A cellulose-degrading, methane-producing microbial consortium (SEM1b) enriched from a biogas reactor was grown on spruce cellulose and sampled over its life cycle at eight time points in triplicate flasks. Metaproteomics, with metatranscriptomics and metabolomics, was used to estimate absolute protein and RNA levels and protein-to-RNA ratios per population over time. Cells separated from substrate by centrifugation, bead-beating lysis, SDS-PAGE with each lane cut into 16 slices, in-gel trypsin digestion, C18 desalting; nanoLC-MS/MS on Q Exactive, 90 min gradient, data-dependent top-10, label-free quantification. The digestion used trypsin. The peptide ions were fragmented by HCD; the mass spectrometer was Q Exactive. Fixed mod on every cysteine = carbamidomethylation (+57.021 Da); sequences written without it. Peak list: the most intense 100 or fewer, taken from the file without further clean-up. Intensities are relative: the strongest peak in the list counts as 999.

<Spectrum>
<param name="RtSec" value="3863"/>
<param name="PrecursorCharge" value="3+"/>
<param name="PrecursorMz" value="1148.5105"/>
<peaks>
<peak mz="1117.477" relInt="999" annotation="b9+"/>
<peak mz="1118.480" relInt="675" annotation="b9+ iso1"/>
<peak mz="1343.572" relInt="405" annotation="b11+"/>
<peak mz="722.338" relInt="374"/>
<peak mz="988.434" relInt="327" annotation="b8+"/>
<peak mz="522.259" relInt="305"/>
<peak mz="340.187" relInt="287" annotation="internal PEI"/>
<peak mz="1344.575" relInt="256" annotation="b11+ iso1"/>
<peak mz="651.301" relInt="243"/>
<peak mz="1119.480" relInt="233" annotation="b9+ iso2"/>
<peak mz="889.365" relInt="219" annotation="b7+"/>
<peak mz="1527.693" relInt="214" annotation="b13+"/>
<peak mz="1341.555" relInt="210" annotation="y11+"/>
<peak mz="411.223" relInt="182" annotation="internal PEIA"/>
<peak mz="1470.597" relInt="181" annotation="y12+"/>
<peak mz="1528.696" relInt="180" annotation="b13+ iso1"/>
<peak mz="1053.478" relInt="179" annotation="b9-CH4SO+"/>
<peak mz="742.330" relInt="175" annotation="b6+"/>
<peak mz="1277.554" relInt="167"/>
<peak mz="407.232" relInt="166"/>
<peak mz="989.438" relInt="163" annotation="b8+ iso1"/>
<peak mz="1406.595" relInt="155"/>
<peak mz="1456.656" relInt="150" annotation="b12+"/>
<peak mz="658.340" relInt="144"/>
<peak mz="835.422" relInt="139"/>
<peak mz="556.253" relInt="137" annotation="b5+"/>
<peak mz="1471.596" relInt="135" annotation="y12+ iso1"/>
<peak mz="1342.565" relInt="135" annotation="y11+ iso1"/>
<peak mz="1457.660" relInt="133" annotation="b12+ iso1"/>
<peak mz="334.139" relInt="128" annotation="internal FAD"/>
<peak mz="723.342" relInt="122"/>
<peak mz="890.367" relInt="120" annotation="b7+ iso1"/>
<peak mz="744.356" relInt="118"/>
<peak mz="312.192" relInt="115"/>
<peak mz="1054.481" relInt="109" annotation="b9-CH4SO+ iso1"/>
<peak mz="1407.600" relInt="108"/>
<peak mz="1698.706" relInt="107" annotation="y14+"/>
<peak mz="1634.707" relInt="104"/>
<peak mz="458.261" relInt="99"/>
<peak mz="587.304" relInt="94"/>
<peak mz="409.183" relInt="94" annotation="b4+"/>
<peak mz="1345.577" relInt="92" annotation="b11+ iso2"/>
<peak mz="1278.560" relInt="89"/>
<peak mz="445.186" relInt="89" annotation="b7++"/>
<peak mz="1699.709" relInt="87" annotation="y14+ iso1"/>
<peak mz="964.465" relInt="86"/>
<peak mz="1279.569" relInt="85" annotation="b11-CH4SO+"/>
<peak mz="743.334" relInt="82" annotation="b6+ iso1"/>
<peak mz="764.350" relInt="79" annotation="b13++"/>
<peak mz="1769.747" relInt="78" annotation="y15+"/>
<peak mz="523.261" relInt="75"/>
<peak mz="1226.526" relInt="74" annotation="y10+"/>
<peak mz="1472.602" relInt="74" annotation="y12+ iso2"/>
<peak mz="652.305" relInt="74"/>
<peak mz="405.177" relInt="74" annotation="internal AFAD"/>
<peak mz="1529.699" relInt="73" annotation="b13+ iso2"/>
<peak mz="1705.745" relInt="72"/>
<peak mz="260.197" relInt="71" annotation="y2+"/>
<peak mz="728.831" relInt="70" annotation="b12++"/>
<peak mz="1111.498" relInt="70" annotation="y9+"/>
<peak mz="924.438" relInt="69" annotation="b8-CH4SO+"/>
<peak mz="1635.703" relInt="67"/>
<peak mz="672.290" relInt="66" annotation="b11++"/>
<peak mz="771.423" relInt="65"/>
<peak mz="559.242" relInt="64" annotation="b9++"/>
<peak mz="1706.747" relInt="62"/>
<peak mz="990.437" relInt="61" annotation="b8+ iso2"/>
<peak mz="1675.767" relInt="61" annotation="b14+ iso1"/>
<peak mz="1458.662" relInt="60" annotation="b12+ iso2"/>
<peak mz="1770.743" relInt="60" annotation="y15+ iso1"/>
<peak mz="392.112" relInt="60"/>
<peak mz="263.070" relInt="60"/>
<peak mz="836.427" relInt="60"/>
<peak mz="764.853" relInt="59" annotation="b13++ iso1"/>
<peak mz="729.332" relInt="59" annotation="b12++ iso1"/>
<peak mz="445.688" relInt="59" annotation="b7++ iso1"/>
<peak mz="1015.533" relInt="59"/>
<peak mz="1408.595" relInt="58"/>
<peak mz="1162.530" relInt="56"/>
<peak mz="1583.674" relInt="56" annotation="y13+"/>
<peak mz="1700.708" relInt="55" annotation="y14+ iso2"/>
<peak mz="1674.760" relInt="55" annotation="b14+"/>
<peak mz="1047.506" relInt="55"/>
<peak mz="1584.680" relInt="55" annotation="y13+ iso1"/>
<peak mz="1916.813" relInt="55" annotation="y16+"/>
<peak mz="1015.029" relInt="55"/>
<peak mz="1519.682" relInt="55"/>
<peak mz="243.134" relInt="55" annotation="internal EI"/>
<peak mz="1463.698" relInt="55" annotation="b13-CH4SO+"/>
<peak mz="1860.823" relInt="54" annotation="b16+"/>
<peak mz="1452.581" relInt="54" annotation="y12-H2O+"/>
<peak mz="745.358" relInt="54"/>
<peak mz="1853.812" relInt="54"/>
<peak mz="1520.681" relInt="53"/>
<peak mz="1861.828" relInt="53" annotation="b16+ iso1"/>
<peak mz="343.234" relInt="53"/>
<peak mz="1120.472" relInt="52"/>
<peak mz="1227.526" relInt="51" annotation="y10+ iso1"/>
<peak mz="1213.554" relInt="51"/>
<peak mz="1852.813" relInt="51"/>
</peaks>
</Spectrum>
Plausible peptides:
- HAAEFWM(ox)VEPEIAFADLEDDMELAEDM(diox)LK: 70%
- HAAEFWM(ox)VEPEIAFADLEDDM(diox)ELAEDMLK: 15%
Localization is not certain.
From protein: Asparagine--tRNA ligase (asnS, A3DBI2) | Residues: 241-269 | Protein's organism: Acetivibrio thermocellus